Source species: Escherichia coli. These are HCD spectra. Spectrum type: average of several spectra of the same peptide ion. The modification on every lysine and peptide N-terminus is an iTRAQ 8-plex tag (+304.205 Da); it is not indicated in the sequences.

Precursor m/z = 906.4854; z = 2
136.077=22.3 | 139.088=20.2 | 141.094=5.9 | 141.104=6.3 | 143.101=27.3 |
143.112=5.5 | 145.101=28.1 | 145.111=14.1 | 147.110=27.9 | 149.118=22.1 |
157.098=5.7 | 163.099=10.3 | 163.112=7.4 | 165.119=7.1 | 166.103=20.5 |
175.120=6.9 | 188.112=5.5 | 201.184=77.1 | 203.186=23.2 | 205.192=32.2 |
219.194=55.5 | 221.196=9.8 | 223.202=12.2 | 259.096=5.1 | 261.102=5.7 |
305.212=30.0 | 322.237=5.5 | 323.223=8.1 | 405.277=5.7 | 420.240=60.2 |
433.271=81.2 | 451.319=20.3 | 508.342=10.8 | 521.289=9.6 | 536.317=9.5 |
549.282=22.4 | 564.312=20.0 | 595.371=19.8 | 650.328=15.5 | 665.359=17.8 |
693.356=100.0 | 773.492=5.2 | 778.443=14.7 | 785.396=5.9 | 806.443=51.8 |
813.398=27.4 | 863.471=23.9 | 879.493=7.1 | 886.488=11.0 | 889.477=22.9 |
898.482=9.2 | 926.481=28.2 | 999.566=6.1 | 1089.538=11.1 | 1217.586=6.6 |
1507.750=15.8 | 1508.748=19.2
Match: DETYLYQSGK (very strong, 99%)
Chemical formula: C67[13C]14H126N18[15N]2O26
Explained intensity: 27%
Bonds covered: 9 of 9
Source protein: Peptide chain release factor RF3 (prfC, P0A7I4)
Residues the ladder does not order: none
Explained peaks: 136.077 [Y immonium] | 305.212 [whole tag] | 420.240 [b1] | 451.319 [y1] | 508.342 [y2] | 521.289 [a2] | 549.282 [b2] | 595.371 [y3] | 650.328 [b3] | 785.396 [a4] | 813.398 [b4] | 886.488 [y5] | 898.482 [a5] | 926.481 [b5] | 999.566 [y6] | 1089.538 [b6] | 1217.586 [b7]